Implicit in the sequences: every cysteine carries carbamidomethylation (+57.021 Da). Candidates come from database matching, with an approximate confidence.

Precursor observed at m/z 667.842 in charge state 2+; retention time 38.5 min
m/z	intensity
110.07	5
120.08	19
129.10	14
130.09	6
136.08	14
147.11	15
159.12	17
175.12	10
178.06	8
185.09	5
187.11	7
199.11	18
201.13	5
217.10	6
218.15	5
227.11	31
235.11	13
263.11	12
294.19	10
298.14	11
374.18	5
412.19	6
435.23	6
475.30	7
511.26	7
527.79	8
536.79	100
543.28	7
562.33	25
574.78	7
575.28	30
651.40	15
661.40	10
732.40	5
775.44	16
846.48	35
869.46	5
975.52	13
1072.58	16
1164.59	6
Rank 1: FDPEANVSGATVK (confident, 99%)
PTMs: none | Calculated mass: 1333.6514 Da | Explained intensity: 73% | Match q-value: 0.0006 | Neutral mass: 1333.669 Da
Matched peaks:
147.11	y1
475.30	y5
562.33	y6
661.40	y7
775.44	y8
846.48	y9
975.52	y10
1072.58	y11
536.79	y11++
263.11	b2
129.10	y1-H2O
130.09	y1-NH3
527.79	y11-H2O++
235.11	a2
159.12	internal-VS-CO
187.11	internal-VS
199.11	internal-PE-CO
201.13	internal-TV
227.11	internal-PE
298.14	internal-PEA
412.19	internal-PEAN
511.26	internal-PEANV
120.08	imm F

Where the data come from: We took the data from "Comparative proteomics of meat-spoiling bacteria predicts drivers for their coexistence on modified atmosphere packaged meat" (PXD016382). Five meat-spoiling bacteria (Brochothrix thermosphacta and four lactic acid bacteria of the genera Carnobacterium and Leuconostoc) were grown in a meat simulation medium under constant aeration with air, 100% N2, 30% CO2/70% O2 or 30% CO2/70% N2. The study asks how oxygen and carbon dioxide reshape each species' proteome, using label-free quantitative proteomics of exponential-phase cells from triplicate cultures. Sample details: material: bacterial cells; medium: meat simulation medium; time: exponential growth phase. Proteins were proteolysed with trypsin. Precursors were fragmented using HCD; instrument: Q Exactive HF-X.